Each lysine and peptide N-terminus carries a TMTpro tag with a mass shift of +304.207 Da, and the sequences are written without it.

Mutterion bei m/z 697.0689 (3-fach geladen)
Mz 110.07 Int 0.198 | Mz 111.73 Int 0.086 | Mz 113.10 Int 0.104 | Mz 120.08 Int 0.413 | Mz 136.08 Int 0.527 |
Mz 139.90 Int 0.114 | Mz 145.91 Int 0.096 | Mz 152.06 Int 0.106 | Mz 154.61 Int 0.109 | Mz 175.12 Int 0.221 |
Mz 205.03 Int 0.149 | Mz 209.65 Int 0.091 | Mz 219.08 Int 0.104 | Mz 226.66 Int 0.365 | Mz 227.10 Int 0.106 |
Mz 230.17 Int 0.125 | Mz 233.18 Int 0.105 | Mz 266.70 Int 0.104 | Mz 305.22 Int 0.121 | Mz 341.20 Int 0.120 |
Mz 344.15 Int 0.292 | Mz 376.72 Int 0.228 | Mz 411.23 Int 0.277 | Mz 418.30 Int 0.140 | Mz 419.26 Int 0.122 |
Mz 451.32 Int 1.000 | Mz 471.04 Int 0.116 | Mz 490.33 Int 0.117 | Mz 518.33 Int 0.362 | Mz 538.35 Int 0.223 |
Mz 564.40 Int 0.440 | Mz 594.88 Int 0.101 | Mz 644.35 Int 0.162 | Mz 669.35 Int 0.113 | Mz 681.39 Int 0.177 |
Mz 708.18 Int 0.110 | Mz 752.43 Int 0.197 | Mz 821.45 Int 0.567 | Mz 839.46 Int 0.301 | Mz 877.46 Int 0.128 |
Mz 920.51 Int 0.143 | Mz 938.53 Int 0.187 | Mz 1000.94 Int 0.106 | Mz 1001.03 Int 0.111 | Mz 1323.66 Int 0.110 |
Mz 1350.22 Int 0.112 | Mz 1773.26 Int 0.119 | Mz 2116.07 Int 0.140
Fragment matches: 451.32 is y1, 564.40 is y2, 419.26 is b1, 518.33 is b2, 681.39 is b3, 752.43 is b4, 839.46 is b5, 938.53 is b6, 821.45 is b5-H2O, 920.51 is b6-H2O, 490.33 is a2, 344.15 is internal-VED, 136.08 is Imm-Y, 305.22 is whole tag
Sequences that fit:
  NVYASVVEDMILK, 99%
Mods: only the fixed ones | Calculated monoisotopic mass: 2088.1786 Da | Mass error: +3.0 ppm | Bond coverage: 8 of 12 | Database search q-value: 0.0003 | From protein: YEATS domain-containing protein 2 (YEATS2, Q9ULM3) | Residues: 1350-1362 | Organism: Homo sapiens | Measured neutral mass: 2088.185 Da | Residues whose order the peaks leave open: V7-I11

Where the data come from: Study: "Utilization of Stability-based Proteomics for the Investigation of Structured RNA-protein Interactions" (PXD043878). The sample comes from Homo sapiens. Conditions of this sample: strain: LNCaP; material: nuclear lysate. The protein sample was treated with trypsin for digestion. Spectra were recorded on Orbitrap Exploris 480 using HCD fragmentation.